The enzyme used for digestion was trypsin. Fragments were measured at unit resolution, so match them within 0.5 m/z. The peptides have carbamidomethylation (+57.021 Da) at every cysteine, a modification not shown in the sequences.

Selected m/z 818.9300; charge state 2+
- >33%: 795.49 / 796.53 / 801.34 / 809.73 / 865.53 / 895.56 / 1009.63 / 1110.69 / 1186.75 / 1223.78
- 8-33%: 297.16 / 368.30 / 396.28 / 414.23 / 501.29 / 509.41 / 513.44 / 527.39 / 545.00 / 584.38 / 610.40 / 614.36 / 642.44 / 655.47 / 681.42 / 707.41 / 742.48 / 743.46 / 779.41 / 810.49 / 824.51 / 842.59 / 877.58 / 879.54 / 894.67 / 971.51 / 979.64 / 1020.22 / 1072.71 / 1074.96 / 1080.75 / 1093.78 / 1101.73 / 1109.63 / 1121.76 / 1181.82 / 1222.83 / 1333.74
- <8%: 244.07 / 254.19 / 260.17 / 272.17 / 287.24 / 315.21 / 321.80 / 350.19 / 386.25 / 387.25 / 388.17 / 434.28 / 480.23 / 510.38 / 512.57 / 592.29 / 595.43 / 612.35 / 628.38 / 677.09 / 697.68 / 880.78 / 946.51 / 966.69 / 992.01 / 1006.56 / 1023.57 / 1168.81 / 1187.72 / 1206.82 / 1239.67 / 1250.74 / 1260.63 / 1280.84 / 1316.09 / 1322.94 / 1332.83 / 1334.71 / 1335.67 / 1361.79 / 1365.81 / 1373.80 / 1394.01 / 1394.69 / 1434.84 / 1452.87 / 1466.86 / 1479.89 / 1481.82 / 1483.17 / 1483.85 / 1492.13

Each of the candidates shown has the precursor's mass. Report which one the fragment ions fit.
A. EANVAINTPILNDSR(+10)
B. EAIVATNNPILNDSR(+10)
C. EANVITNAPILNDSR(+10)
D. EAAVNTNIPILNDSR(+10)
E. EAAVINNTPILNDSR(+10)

C, that is, EANVITNAPILNDSR(+10). How many b and y ions match? 14 for A, 10 for B, 20 for C, 9 for D and 9 for E.

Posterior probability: 0.99
Peak identities: 272.17 (y2 +SR(+10)) | 387.25 (y3 +D) | 501.29 (y4 +N) | 614.36 (y5 +L) | 824.51 (y7 +PI) | 895.56 (y8 +A) | 1009.63 (y9 +N) | 1110.69 (y10 +T) | 1223.78 (y11 +I) | 1322.94 (y12 +V) | 315.21 (b3 +EAN) | 414.23 (b4 +V) | 527.39 (b5 +I) | 628.38 (b6 +T) | 742.48 (b7 +N) | 1023.57 (b10 +API) | 1250.74 (b12 +LN) | 1365.81 (b13 +D) | 1452.87 (b14 +S) | 254.19 (y2-H2O) | 877.58 (y8-H2O) | 1206.82 (y11-NH3) | 297.16 (b3-H2O) | 396.28 (b4-H2O) | 509.41 (b5-H2O) | 610.40 (b6-H2O) | 795.49 (b8-H2O) | 796.53 (b8-NH3) | 1006.56 (b10-NH3) | 1434.84 (b14-H2O) | 287.24 (a3) | 386.25 (a4) | 809.73 (parent-H2O(2+))